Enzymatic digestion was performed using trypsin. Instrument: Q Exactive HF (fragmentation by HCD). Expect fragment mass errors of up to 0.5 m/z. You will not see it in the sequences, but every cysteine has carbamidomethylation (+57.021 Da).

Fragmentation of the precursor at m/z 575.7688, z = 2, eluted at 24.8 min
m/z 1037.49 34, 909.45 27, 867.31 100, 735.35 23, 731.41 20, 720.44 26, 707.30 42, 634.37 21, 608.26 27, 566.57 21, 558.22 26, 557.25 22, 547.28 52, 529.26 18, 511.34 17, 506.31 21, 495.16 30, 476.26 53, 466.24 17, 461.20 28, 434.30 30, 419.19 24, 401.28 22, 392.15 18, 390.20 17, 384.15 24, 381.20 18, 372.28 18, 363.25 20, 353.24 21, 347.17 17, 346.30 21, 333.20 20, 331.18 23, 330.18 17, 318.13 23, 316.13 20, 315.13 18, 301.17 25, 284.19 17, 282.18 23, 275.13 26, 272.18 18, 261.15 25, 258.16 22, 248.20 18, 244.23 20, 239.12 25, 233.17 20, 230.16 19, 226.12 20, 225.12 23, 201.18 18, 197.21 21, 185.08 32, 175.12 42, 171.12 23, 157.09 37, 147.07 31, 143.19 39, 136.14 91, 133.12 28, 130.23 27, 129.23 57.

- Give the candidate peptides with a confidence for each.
  LGICCAGTGNK
Match confidence: 99%

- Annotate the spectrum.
    147.07 y1+
  261.15 y2+
  318.13 y3+
  419.19 y4+
  476.26 y5+
  547.28 y6+
  707.30 y7+
  867.31 y8+
  434.30 y8++
  1037.49 y10+
  171.12 b2+
  284.19 b3+
  301.17 y3-NH3+
  529.26 y6-H2O+
  143.19 a2+

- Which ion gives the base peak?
  The annotation at m/z 867.31 is y8+, which stands for the last 8 residues (CCAGTGNK), charge 1+.

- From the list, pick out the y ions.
  y1, y2, y3, y4, y5, y6, y7, y8 and y10.

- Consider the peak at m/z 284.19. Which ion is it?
  The ion b3+ accounts for m/z 284.19: the first 3 residues (LGI), charge 1+.